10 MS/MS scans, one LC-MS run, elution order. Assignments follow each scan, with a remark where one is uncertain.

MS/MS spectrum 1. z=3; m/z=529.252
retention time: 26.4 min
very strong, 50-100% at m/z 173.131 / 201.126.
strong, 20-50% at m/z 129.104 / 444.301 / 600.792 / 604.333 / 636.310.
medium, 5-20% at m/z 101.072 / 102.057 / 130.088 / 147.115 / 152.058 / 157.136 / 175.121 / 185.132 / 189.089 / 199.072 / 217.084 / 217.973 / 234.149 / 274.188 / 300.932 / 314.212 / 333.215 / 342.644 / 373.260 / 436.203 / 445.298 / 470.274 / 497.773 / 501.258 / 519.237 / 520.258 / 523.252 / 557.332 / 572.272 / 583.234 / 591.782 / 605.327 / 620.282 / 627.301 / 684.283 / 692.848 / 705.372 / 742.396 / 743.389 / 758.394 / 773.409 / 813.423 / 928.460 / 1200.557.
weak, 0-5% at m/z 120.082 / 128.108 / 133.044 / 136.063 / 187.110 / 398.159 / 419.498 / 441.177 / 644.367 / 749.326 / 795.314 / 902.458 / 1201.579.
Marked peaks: 102.06 -> Imm-E; 175.12 -> y1; 342.64 -> y5^2; 398.16 -> y6-H2O^2; 436.20 -> y3; 519.24 -> y4-CH4SO; 523.25 -> parent-H2O^3; 557.33 -> b5; 583.23 -> y4; 620.28 -> y5-CH4SO; 644.37 -> b6; 684.28 -> y5; 749.33 -> y6-CH4SO; 773.41 -> b7; 795.31 -> y6-H2O; 902.46 -> b8
Top candidate: KIESVSEETM(+15.99)NM(+15.99)R [90%]
Share of listed intensity explained: 17%
Observed mass: 1584.734 Da

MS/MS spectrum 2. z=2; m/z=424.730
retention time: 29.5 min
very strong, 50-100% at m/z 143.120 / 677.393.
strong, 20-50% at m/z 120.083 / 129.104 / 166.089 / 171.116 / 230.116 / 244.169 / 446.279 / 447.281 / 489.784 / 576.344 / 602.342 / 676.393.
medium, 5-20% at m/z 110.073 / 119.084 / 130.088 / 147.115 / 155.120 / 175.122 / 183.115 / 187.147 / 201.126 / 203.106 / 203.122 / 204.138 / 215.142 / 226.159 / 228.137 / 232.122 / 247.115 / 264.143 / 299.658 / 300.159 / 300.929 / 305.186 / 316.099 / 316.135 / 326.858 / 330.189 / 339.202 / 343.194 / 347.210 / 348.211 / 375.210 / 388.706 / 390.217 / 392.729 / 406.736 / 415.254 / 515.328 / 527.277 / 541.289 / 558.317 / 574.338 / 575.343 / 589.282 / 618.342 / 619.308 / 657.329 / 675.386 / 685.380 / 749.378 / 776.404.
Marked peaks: 129.10 -> y1-H2O; 130.09 -> y1-NH3; 147.12 -> y1; 183.12 -> b2-CH4SO; 226.16 -> y2-H2O; 244.17 -> y2; 247.12 -> b2; 375.21 -> y3; 392.73 -> parent-CH4SO^2; 541.29 -> b6-CH4SO; 602.34 -> y6; 685.38 -> y7-CH4SO; 749.38 -> y7
Top candidate: VM(+15.99)GAVMPK [90%]
Share of listed intensity explained: 19%
Observed mass: 847.445 Da
Apparently also in the isolation window: GITQVTAR (2+, m/z 423.25): 171.12 -> b2; 175.12 -> y1; 347.21 -> y3; 446.28 -> y4; 574.34 -> y5; 675.39 -> y6

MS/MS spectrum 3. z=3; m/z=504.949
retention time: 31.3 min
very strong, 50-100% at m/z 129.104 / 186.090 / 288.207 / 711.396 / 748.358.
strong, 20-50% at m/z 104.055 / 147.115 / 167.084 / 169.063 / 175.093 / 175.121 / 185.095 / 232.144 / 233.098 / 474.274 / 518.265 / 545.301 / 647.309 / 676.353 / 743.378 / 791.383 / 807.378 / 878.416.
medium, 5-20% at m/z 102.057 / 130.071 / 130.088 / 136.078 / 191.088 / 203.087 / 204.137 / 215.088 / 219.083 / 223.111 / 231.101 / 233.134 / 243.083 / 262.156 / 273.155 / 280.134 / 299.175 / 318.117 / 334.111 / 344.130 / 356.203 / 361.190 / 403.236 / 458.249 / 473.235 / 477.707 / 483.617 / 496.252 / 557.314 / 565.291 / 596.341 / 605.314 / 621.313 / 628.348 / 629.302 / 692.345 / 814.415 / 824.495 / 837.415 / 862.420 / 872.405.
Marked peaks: 104.06 -> Imm-M; 130.09 -> y1-NH3; 147.12 -> y1; 233.13 -> a2; 273.16 -> y5^2; 545.30 -> y5
Top candidate: M(+15.99)IDHTLLKPEATK [60%]
Observed mass: 1511.825 Da

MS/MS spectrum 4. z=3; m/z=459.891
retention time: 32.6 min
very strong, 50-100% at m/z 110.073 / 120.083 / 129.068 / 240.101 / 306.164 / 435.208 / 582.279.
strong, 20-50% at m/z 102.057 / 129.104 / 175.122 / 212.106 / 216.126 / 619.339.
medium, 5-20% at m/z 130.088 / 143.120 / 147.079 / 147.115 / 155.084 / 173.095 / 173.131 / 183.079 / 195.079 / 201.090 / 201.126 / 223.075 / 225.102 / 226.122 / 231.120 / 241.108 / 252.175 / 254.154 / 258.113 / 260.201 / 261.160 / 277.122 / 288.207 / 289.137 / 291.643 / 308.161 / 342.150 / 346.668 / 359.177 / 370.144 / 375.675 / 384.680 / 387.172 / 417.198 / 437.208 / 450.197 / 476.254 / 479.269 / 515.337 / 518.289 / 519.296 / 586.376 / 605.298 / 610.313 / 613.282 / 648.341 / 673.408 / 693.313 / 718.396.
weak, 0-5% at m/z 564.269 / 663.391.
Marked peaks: 110.07 -> Imm-H; 120.08 -> Imm-F; 129.10 -> y1-H2O; 130.09 -> y1-NH3; 147.12 -> y1; 225.10 -> b2; 261.16 -> y2; 375.68 -> b7-H2O^2; 384.68 -> b7^2; 479.27 -> y4; 610.31 -> y5; 613.28 -> b6-H2O
Top candidate: HSAFTSHMFANK [90%]
Share of listed intensity explained: 21%
Observed mass: 1376.651 Da

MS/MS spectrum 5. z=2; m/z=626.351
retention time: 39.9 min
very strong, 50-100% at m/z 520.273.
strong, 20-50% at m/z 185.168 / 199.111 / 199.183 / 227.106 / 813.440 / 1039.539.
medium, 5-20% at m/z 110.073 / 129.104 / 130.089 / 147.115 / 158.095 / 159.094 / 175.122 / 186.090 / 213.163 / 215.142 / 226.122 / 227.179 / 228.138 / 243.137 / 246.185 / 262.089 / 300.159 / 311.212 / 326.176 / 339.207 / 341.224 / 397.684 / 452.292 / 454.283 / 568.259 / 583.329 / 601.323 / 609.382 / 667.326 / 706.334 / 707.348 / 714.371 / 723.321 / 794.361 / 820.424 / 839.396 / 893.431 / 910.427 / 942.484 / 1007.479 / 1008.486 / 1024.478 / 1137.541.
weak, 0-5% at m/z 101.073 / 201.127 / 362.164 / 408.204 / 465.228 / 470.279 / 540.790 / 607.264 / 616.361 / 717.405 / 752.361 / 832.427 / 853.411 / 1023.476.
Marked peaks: 110.07 -> Imm-H; 129.10 -> y1-H2O; 130.09 -> y1-NH3; 147.12 -> y1; 185.17 -> a2; 213.16 -> b2; 246.19 -> y2; 326.18 -> int(VPE); 454.28 -> y4; 520.27 -> y9^2; 583.33 -> y5; 714.37 -> y6; 723.32 -> int(PEVMEH); 813.44 -> y7; 942.48 -> y8; 1039.54 -> y9
Top candidate: LVPEVMEHAVK [99%]
Share of listed intensity explained: 40%
Observed mass: 1250.687 Da

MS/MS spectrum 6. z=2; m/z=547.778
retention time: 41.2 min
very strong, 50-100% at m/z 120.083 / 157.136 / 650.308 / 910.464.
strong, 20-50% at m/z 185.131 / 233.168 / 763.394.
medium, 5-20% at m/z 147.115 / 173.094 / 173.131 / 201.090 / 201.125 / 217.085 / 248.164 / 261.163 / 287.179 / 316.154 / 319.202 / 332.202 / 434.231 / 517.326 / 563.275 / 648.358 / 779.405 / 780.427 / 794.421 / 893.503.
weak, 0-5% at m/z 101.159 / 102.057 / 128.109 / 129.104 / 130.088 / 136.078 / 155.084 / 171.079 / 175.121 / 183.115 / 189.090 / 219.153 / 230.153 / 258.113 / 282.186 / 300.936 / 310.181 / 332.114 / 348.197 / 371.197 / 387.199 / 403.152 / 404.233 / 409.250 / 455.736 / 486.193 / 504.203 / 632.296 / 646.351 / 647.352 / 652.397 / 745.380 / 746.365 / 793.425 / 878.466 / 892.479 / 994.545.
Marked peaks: 175.12 -> y1; 189.09 -> a2; 217.09 -> b2; 316.15 -> b3; 387.20 -> y3-NH3; 404.23 -> y3; 648.36 -> y5; 779.41 -> y6; 878.47 -> y7
Top candidate: TDVMMITQR [90%]
Share of listed intensity explained: 8%
Observed mass: 1093.541 Da
Apparently also in the isolation window: AIFISEDATK (2+, m/z 547.80): 147.12 -> y1; 185.13 -> b2; 248.16 -> y2; 319.20 -> y3; 332.20 -> b3; 434.23 -> y4; 563.28 -> y5; 650.31 -> y6; 763.39 -> y7; 910.46 -> y8

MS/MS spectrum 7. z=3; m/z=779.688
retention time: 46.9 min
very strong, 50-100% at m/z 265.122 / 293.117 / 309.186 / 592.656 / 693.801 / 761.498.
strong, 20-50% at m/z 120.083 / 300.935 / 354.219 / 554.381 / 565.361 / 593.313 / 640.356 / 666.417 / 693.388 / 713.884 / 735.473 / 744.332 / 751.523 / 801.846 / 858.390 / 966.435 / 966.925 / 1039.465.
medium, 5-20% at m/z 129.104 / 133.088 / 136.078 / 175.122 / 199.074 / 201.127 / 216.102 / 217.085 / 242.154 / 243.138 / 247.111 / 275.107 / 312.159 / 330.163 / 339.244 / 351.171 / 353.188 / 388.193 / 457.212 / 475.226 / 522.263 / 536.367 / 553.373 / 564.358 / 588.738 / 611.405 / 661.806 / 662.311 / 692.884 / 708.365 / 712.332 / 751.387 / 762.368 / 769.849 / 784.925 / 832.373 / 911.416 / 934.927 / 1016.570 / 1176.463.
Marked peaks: 136.08 -> Imm-Y; 175.12 -> y1; 265.12 -> a2; 275.11 -> b2-H2O; 293.12 -> b2; 388.19 -> b3-H2O; 475.23 -> b4-H2O; 588.74 -> y11^2; 661.81 -> y13-CH4SO^2; 662.31 -> y13-CH4SO^2+i; 693.80 -> y13^2; 712.33 -> y14-CH4SO^2; 744.33 -> y14^2; 769.85 -> y15-CH4SO^2; 801.85 -> y15^2; 832.37 -> y7; 858.39 -> y16^2; 966.44 -> y18^2; 1176.46 -> y11
Top candidate: EYLSELDTPIGDGDHGM(+15.99)NMAR [55%]; EYLSELDTPIGDGDHGMNM(+15.99)AR [35%]
Observed mass: 2336.042 Da

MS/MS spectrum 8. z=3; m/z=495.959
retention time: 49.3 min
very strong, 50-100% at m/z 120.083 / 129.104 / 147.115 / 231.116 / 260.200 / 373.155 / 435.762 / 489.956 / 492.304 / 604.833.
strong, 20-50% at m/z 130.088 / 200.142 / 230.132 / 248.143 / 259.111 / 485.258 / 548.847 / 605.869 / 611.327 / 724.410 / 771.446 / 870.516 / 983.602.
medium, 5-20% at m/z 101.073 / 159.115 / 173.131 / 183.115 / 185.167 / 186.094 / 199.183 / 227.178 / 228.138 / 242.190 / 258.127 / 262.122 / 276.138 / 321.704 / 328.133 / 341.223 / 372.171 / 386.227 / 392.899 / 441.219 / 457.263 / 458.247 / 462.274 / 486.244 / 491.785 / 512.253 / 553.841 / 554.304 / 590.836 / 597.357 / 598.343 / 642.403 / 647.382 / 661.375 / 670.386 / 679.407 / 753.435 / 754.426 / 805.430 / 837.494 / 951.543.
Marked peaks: 101.07 -> a1; 120.08 -> Imm-F; 129.10 -> y1-H2O; 130.09 -> y1-NH3; 147.12 -> y1; 199.18 -> int(LL-CO); 200.14 -> int(NL-CO); 227.18 -> int(LL); 228.14 -> int(NL); 242.19 -> y2-H2O; 248.14 -> a2; 258.13 -> b2-H2O; 259.11 -> b2-NH3; 260.20 -> y2; 262.12 -> int(FN); 276.14 -> b2; 321.70 -> y5^2; 341.22 -> int(NLL); 372.17 -> b3-H2O; 373.16 -> b3-NH3; 386.23 -> y6^2; 435.76 -> y7^2; 485.26 -> b4-H2O; 486.24 -> b4-NH3; 489.96 -> parent-H2O^3; 491.79 -> b8-H2O^2; 492.30 -> y8^2; 512.25 -> int(ERPE); 548.85 -> y9^2; 597.36 -> y10-NH3^2; 598.34 -> b5-H2O; 604.83 -> b10-H2O^2; 605.87 -> y10^2; 642.40 -> y5; 661.38 -> b11-H2O^2; 670.39 -> b11^2; 679.41 -> y11^2; 753.44 -> y6-H2O; 754.43 -> y6-NH3; 771.45 -> y6; 870.52 -> y7; 983.60 -> y8
Top candidate: QFNLLVERPELK [99%]
Share of listed intensity explained: 77%
Observed mass: 1484.855 Da

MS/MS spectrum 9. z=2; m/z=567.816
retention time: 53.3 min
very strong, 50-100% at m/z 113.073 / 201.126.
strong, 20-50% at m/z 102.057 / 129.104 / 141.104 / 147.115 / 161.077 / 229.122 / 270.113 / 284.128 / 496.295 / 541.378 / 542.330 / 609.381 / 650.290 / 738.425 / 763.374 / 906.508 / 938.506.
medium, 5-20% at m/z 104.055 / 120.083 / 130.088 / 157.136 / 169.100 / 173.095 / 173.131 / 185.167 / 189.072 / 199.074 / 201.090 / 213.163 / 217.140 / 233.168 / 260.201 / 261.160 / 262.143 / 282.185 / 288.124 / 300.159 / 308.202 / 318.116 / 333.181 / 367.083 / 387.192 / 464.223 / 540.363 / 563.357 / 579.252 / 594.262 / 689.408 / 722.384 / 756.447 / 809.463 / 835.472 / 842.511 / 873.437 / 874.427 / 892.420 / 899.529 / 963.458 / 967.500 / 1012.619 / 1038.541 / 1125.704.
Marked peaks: 104.06 -> Imm-M; 129.10 -> y1-H2O; 130.09 -> y1-NH3; 147.12 -> y1; 201.13 -> a2; 229.12 -> b2; 260.20 -> y2; 300.16 -> b3; 722.38 -> y6; 835.47 -> y7; 842.51 -> y8-CH4SO; 906.51 -> y8
Top candidate: DIALDM(+15.99)LSLK [99%]
Share of listed intensity explained: 24%
Observed mass: 1133.617 Da
Apparently also in the isolation window: RIPEIEAEIADMADK (3+, m/z 567.63): 262.14 -> y2; 333.18 -> y3; 464.22 -> y4; 496.30 -> b4; 579.25 -> y5; 609.38 -> b5; 650.29 -> y6; 738.43 -> b6; 763.37 -> y7; 809.46 -> b7; 892.42 -> y8; 938.51 -> b8; 963.46 -> y9

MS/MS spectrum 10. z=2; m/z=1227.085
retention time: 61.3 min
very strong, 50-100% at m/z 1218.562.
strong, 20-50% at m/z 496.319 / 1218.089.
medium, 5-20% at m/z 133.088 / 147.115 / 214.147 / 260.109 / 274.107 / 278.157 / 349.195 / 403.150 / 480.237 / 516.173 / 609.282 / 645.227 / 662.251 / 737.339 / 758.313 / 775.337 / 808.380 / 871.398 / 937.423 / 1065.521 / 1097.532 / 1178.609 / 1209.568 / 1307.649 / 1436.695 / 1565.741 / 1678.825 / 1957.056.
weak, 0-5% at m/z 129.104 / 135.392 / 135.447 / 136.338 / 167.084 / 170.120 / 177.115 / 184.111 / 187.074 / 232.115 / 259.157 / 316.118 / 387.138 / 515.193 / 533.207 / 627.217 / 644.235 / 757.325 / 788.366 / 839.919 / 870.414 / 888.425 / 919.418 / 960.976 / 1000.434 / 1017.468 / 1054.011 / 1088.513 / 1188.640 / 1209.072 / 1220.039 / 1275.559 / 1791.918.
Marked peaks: 129.10 -> y1-H2O; 147.12 -> y1; 187.07 -> int(GE); 232.12 -> a2; 260.11 -> b2; 274.11 -> int(SGE); 278.16 -> y2; 316.12 -> int(GEE); 349.20 -> y3; 387.14 -> b4-NH3; 403.15 -> int(SGEE); 480.24 -> y4; 533.21 -> b5; 609.28 -> y5; 645.23 -> b6-NH3; 662.25 -> b6; 737.34 -> y6; 757.33 -> b7-H2O; 758.31 -> b7-NH3; 775.34 -> b7; 808.38 -> y7; 839.92 -> y14^2; 870.41 -> b8-H2O; 871.40 -> b8-NH3; 888.43 -> b8; 919.42 -> y8-H2O; 937.42 -> y8; 960.98 -> y16^2; 1000.43 -> b9-NH3; 1017.47 -> b9; 1054.01 -> y18^2; 1065.52 -> y9; 1088.51 -> b19^2; 1097.53 -> y19^2; 1178.61 -> y10; 1218.56 -> parent-NH3^2; 1275.56 -> b11; 1307.65 -> y11; 1436.70 -> y12; 1565.74 -> y13; 1678.83 -> y14; 1791.92 -> y15
Top candidate: QMSGEEILEEEIKEAQEMAMK [99%]
Share of listed intensity explained: 72%
Observed mass: 2452.155 Da

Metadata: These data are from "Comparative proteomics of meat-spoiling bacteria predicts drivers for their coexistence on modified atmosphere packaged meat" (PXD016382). Experimental condition: material: bacterial cells; medium: meat simulation medium; time: exponential growth phase. Proteolytic enzyme: trypsin. Fragment spectra were generated by HCD and measured on Q Exactive HF-X.